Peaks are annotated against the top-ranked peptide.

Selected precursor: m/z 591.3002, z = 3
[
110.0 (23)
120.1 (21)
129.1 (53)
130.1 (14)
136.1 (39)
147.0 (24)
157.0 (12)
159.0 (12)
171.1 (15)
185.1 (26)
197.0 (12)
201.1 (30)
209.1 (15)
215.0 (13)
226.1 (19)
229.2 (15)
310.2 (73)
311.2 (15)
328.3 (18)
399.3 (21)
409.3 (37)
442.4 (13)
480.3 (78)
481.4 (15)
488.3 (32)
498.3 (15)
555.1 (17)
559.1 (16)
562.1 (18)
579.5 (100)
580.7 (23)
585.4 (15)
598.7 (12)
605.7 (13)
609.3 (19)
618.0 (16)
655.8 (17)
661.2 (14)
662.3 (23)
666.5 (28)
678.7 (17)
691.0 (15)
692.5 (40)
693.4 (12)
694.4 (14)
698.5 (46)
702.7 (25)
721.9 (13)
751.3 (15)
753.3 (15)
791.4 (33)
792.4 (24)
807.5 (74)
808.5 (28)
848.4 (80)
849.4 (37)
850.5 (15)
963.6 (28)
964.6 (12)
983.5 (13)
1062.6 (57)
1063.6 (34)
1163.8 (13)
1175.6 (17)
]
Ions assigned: 579.5 [y5] | 848.4 [b8-H2O] | 480.3 [y4] | 807.5 [y7] | 310.2 [y2] | 129.1 [y1-H2O] | 692.5 [y6] | 136.1 [imm. Y] | 849.4 [b8-H2O iso1] | 409.3 [y3] | 791.4 [b7-H2O] | 808.5 [y7 iso1] | 963.6 [y9] | 147.0 [y1] | 580.7 [y5 iso1] | 110.0 [imm. H] | 662.3 [b6-H2O] | 226.1 [b2-H2O] | 609.3 [b5] | 1175.6 [b11-H2O] | 585.4 [precursor-H2O+++] | 481.4 [y4 iso1] | 1163.8 [y11] | 693.4 [y6 iso1] | 964.6 [y9 iso1]
First choice: ENDLHAEGVDLVAVYK, probability 0.99
PTMs: none; Chemical formula: C78H122N20O27; Backbone bonds with an ion: 9 of 15; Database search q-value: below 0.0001; From protein: Uncharacterized protein (TGME49_229640, S8F075); Stretches of unproven order: E1-H5, A6-E7, G8-V9

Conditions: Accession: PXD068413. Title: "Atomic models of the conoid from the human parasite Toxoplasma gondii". The sample was obtained from Toxoplasma gondii. The enzyme used for digestion was trypsin. Instrument: Orbitrap Eclipse. The fragment scans are low resolution (about ±0.5 m/z).